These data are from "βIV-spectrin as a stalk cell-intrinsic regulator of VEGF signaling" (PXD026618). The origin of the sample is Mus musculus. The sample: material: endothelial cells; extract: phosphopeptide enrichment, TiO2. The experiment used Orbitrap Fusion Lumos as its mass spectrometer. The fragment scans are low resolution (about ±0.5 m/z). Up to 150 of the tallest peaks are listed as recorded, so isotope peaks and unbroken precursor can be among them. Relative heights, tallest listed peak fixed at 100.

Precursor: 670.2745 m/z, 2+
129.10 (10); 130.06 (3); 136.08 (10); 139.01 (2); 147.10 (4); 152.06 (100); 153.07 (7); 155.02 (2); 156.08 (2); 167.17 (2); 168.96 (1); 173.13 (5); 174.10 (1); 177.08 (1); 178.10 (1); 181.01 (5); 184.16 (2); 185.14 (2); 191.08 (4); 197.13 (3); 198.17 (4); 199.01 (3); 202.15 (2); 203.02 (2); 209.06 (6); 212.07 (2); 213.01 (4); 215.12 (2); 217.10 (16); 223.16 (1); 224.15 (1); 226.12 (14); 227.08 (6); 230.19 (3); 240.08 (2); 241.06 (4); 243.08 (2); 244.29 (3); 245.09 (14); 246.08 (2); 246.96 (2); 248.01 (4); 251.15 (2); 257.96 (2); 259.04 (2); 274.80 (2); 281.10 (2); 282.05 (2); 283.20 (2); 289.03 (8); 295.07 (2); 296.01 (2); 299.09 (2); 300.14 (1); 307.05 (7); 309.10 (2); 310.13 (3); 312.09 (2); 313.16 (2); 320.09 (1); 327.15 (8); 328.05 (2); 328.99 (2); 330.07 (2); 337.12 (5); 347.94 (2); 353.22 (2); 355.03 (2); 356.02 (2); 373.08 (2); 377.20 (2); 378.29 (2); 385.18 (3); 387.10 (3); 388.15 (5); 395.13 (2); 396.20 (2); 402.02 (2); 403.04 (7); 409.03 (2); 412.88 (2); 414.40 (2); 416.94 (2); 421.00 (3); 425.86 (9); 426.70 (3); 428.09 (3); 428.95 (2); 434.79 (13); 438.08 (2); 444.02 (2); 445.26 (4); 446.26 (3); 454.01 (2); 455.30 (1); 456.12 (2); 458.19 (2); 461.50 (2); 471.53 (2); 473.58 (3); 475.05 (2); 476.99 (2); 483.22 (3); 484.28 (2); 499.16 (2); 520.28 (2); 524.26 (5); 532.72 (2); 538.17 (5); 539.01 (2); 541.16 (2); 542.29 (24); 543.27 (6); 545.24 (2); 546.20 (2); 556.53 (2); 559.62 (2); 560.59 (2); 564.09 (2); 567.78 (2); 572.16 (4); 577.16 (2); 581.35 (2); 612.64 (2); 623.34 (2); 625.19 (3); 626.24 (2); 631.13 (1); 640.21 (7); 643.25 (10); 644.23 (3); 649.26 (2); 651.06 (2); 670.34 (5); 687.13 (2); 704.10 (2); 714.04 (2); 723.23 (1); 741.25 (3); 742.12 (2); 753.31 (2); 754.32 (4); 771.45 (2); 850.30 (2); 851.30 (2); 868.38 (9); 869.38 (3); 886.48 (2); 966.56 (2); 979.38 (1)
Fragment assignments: 129.10 is y1-18 | 147.10 is y1 | 217.10 is a2 | 230.19 is y2-98 | 245.09 is b2 | 310.13 is y2-18 | 388.15 is y4-98 | 434.79 is y9-98^2 | 445.26 is y5-98 | 542.29 is y6-98 | 581.35 is b5-18 | 640.21 is y6 | 643.25 is y7-98 | 644.23 is y7-98 M+1 | 741.25 is y7 | 742.12 is y7 M+1 | 868.38 is y9-98
Candidates, best first:
  DEEPQTPGSAT(ph)K (prob. 0.50)
  DEEPQTPGS(ph)ATK (prob. 0.45)
Protein match: Oxysterol-binding protein-related protein 5 (Osbpl5, Q9ER64) | Taxon: Mus musculus